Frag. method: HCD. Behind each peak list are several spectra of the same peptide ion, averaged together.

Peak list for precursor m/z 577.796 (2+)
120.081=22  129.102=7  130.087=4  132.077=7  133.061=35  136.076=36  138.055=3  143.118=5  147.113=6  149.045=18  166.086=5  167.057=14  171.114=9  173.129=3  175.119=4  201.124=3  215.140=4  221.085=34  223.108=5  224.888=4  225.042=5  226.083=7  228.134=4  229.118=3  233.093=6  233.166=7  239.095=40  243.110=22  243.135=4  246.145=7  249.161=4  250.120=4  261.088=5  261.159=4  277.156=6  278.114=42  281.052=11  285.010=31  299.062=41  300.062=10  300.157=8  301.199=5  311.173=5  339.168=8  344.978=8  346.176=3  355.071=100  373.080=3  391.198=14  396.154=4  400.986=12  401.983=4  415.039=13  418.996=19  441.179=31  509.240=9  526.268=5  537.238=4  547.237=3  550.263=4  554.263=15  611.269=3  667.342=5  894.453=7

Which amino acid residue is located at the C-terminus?
Residue: asparagine (N).

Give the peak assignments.
b2 278.114
immonium Y 136.076
y1 133.061
b3 441.179
b4 554.263
int. NYL 391.198
y2 246.145
b5 667.342
a4 526.268
b2-NH3 261.088
y2-H2O 228.134
a2 250.120
b4-NH3 537.238
y2-NH3 229.118

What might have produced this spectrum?
YNYLINQLN
Match confidence: 0.99
Competing matches: -

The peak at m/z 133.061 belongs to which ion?
The signal at m/z 133.061 corresponds to y1, namely the last residue (N), charge 1+.

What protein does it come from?
Outer membrane protein TolC (tolC, P02930), residues 413 to 421.

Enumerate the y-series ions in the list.
y1 and y2.

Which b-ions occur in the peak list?
b2, b3, b4 and b5.